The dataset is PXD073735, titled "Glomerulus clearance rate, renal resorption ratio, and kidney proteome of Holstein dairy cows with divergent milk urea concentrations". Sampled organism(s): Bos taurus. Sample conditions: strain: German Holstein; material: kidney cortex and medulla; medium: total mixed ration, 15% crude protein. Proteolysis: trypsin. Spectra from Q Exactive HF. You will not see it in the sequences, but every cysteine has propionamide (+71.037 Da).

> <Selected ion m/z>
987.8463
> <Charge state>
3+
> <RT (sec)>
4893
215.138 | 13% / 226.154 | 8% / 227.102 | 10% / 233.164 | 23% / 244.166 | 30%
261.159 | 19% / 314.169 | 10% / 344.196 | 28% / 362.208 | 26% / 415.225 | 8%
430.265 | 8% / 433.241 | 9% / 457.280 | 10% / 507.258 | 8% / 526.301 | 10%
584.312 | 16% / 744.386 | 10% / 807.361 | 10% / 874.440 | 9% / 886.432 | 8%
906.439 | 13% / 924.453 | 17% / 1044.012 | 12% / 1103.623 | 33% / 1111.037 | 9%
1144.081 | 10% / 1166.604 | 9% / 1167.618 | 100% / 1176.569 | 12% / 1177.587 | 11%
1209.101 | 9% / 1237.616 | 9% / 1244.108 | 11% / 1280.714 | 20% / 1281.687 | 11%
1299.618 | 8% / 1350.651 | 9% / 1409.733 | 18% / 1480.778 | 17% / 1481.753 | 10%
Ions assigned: [(244.166, "y(2)"), (430.265, "y(4)"), (886.432, "y(8)"), (1167.618, "y(11)"), (584.312, "y(11)++"), (1280.714, "y(12)"), (1409.733, "y(13)"), (1480.778, "y(14)"), (1044.012, "y(20)++"), (1144.081, "y(22)++"), (1244.108, "y(24)++"), (261.159, "b(2)"), (362.208, "b(3)"), (1481.753, "b(14)"), (226.154, "y(2)-H2O"), (1103.623, "y(11)-CH4SO"), (344.196, "b(3)-H2O"), (457.280, "b(4)-H2O"), (744.386, "b(7)-H2O"), (1350.651, "b(13)-H2O"), (233.164, "a(2)"), (215.138, "TL internal"), (314.169, "LAE internal"), (433.241, "FTLA internal")]
Rank 1: LFTLAESLGGYESLAELPAIM[Oxidation]THASVPK (prob. 0.90)
Mods: oxidation on M21 | Elemental formula: C134H213N31O42S | Theoretical neutral mass: 2960.5205 Da | Mass error: -1.2 ppm | Explained intensity: 74% | Measured neutral mass: 2960.517 Da